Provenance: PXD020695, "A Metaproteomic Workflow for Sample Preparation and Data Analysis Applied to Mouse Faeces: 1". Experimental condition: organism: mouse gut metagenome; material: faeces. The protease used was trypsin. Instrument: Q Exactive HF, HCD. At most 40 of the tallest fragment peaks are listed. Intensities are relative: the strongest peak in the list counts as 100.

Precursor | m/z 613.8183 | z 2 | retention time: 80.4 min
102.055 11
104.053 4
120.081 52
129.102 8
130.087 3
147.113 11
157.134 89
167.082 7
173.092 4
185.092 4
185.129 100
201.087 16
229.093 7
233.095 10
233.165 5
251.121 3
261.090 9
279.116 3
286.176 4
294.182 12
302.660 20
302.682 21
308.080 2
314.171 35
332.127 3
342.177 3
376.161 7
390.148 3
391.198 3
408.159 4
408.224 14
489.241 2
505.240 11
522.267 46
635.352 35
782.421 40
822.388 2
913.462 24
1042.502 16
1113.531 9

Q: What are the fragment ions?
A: 102.055 immonium E, 104.053 immonium M, 120.081 immonium F, 129.102 y1-H2O, 130.087 y1-NH3, 147.113 y1, 157.134 a2, 173.092 internal AE-CO, 185.129 b2, 201.087 internal AE, 229.093 internal NN, 233.095 internal EM-CO, 251.121 internal MF-CO, 261.090 internal EM, 279.116 internal MF, 286.176 a3, 294.182 y2, 314.171 b3, 332.127 internal AEM, 342.177 internal INN, 376.161 internal NNF, 390.148 internal EMF-H2O, 391.198 y3-NH3, 408.159 internal EMF, 408.224 y3, 505.240 y4-NH3, 522.267 y4, 635.352 y5, 782.421 y6, 913.462 y7, 1042.502 y8, 1113.531 y9

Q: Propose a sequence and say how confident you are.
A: LAEMFINNFK (prob. 99%)

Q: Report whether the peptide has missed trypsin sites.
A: It has none.

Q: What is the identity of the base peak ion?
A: What appears at m/z 185.129 is b2, namely the first 2 residues (LA), charge 1+.

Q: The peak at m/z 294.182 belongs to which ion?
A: m/z 294.182 corresponds to y2, i.e. the last 2 residues (FK), charge 1+.

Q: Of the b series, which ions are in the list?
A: b2 and b3.